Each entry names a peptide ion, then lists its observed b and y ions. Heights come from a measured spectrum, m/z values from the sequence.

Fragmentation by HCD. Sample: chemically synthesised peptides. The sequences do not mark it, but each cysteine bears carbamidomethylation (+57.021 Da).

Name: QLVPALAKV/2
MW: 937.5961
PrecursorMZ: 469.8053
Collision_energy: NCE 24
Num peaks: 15
118.09 2 y(1)
242.15 20 b(2)
246.18 8 y(2)
299.70 78 y(6)²⁺
317.22 8 y(3)
341.22 19 b(3)
349.23 6 y(7)²⁺
411.27 4 b(8)²⁺
430.30 4 y(4)
501.34 4 y(5)
598.39 100 y(6)
622.39 1 b(6)
693.43 3 b(7)
697.46 28 y(7)
810.54 3 y(8)

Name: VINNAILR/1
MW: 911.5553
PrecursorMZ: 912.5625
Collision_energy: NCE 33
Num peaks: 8
175.12 87 y(1)
288.20 15 y(2)
327.20 29 b(3)
441.25 20 b(4)
472.32 12 y(4)
512.28 100 b(5)
586.37 11 y(5)
625.37 15 b(6)

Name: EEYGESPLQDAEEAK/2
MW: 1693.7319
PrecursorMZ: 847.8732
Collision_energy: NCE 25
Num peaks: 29
147.11 4 y(1)
218.15 8 y(2)
259.09 25 b(2)
347.19 7 y(3)
422.16 7 b(3)
476.24 6 y(4)
479.18 4 b(4)
500.75 9 y(9)²⁺
544.27 12 y(10)²⁺
547.27 8 y(5)
608.22 10 b(5)
608.79 1 y(11)²⁺
637.30 3 y(12)²⁺
662.30 17 y(6)
695.25 9 b(6)
718.83 54 y(13)²⁺
783.35 4 y(14)²⁺
790.36 15 y(7)
903.44 5 y(8)
905.39 2 b(8)
1000.49 100 y(9)
1033.45 3 b(9)
1087.53 71 y(10)
1216.57 13 y(11)
1219.51 2 b(11)
1273.59 37 y(12)
1348.55 1 b(12)
1436.65 15 y(13)
1548.63 1 b(14)

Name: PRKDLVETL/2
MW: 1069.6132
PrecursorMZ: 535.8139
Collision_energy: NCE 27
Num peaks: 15
132.10 23 y(1)
233.15 88 y(2)
254.16 8 b(2)
355.22 10 b(6)²⁺
362.19 8 y(3)
382.26 4 b(3)
419.74 18 b(7)²⁺
461.26 34 y(4)
470.27 51 b(8)²⁺
497.28 15 b(4)
610.37 12 b(5)
709.44 58 b(6)
817.47 5 y(7)
838.48 100 b(7)
939.53 14 b(8)

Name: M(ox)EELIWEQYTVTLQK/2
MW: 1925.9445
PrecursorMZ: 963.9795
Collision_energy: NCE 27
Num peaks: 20
147.11 4 y(1)
275.17 9 y(2)
277.09 44 b(2)
388.26 10 y(3)
406.13 74 b(3)
489.30 36 y(4)
519.21 89 b(4)
588.37 9 y(5)
632.30 28 b(5)
689.42 15 y(6)
818.38 9 b(6)
852.48 15 y(7)
980.54 19 y(8)
1075.48 3 b(8)
1109.58 40 y(9)
1238.54 2 b(9)
1295.66 100 y(10)
1408.75 30 y(11)
1521.83 11 y(12)
1650.87 4 y(13)

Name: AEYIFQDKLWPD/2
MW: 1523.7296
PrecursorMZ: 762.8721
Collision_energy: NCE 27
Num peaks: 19
201.09 9 b(2)
231.10 100 y(2)
364.15 21 b(3)
417.18 6 y(3)
477.23 6 b(4)
624.30 2 b(5)
647.83 2 b(10)²⁺
658.36 1 y(5)
696.35 2 b(11)²⁺
752.36 2 b(6)
773.38 3 y(6)
867.39 2 b(7)
901.44 4 y(7)
995.48 3 b(8)
1048.51 12 y(8)
1108.57 16 b(9)
1161.59 3 y(9)
1294.65 24 b(10)
1324.66 1 y(10)

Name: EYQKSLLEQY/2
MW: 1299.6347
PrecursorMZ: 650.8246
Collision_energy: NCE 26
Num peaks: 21
182.08 84 y(1)
293.11 100 b(2)
310.14 79 y(2)
421.17 40 b(3)
431.74 2 b(7)²⁺
439.18 24 y(3)
496.26 15 b(8)²⁺
504.77 18 y(8)²⁺
549.27 5 b(4)
552.27 15 y(4)
560.29 13 b(9)²⁺
586.30 5 y(9)²⁺
636.30 6 b(5)
665.35 4 y(5)
749.38 19 b(6)
752.38 5 y(6)
862.47 39 b(7)
880.48 28 y(7)
991.51 57 b(8)
1008.54 24 y(8)
1119.57 16 b(9)

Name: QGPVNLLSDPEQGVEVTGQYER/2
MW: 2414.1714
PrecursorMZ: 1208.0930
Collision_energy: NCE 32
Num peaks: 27
175.12 12 y(1)
186.09 4 b(2)
283.14 4 b(3)
304.16 4 y(2)
382.21 5 b(4)
467.22 9 y(3)
496.25 5 b(5)
595.28 3 y(4)
609.34 6 b(6)
652.30 18 y(5)
722.42 5 b(7)
746.36 3 y(13)²⁺
753.35 26 y(6)
809.45 1 b(8)
852.42 16 y(7)
924.48 8 b(9)
981.46 21 y(8)
1080.53 5 y(9)
1115.55 2 y(20)²⁺
1137.55 22 y(10)
1265.61 11 y(11)
1394.65 2 y(12)
1491.71 100 y(13)
1606.73 13 y(14)
1693.77 25 y(15)
1806.85 13 y(16)
1919.93 4 y(17)

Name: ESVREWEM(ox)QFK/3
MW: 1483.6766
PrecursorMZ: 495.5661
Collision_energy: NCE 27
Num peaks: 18
147.11 21 y(1)
217.08 4 b(2)
285.14 6 y(4)²⁺
294.18 22 y(2)
349.66 4 y(5)²⁺
422.24 16 y(3)
442.70 6 y(6)²⁺
532.23 1 b(8)²⁺
569.28 100 y(4)
585.27 61 y(8)²⁺
601.29 5 b(5)
634.81 38 y(9)²⁺
678.32 28 y(10)²⁺
698.32 85 y(5)
787.37 4 b(6)
884.40 9 y(6)
916.42 1 b(7)
1013.44 2 y(7)

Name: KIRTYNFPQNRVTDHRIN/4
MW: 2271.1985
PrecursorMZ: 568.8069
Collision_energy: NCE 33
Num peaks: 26
133.06 13 y(1)
270.16 2 y(4)²⁺
331.70 3 b(5)²⁺
388.72 11 b(6)²⁺
402.25 2 y(3)
450.57 30 y(11)³⁺
462.26 15 b(7)²⁺
499.60 4 y(12)³⁺
510.78 1 b(8)²⁺
539.30 48 y(4)
540.30 15 b(13)³⁺
562.80 7 y(9)²⁺
578.64 4 b(14)³⁺
626.83 16 y(10)²⁺
654.33 4 y(5)
662.40 3 b(5)
675.36 100 y(11)²⁺
676.36 26 b(16)³⁺
677.68 7 y(16)³⁺
715.38 18 y(17)³⁺
748.89 9 y(12)²⁺
755.38 1 y(6)
759.42 16 b(12)²⁺
776.44 11 b(6)
805.91 2 y(13)²⁺
923.51 3 b(7)